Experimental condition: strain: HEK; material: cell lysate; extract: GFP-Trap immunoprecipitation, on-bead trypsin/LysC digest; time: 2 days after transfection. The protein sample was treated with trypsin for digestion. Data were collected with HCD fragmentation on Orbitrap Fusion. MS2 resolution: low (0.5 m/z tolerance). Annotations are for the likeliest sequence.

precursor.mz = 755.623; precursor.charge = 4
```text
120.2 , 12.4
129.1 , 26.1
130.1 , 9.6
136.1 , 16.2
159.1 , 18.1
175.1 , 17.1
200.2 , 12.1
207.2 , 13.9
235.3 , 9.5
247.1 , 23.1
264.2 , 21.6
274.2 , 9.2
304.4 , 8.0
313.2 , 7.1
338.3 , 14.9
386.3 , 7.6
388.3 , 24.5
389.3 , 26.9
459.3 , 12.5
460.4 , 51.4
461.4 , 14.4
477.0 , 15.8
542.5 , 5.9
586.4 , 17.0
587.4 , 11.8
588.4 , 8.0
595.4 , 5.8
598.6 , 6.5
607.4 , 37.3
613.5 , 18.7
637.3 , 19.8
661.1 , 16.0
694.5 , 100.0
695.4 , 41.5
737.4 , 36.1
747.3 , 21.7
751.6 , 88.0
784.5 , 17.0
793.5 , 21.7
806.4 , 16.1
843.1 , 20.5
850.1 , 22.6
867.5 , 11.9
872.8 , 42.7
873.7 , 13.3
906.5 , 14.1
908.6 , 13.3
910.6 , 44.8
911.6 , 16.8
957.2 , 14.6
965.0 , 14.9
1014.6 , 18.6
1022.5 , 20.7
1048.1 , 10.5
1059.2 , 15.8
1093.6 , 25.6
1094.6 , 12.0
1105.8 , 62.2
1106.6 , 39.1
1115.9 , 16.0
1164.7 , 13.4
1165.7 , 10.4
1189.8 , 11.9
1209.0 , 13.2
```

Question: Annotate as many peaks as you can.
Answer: 175.1 is y1, 389.3 is y3, 460.4 is y4, 607.4 is y5, 304.4 is y5^2+, 694.5 is y6, 793.5 is y7, 908.6 is y8, 1022.5 is y9, 1093.6 is y10, 1164.7 is y11, 1059.2 is y18^2+, 1115.9 is y19^2+, 806.4 is y20^3+, 872.8 is y22^3+, 910.6 is y23^3+, 274.2 is b2-18, 388.3 is b3-17, 459.3 is b4-17, 586.4 is b5-18, 1014.6 is b8-18, 264.2 is a2, 120.2 is imm. F, 136.1 is imm. Y, 159.1 is imm. W, 461.4 is y4 13C, 695.4 is y6 13C, 1094.6 is y10 13C, 1165.7 is y11 13C

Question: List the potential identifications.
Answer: QYLAQWLEKQDWEHAANDVSFATIR
ID confidence: secure

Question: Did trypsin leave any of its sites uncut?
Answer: Cleavage was missed after K9, for a total of 1.

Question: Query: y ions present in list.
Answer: y1, y3, y4, y5, y6, y7, y8, y9, y10, y11, y18, y19, y20, y22 and y23.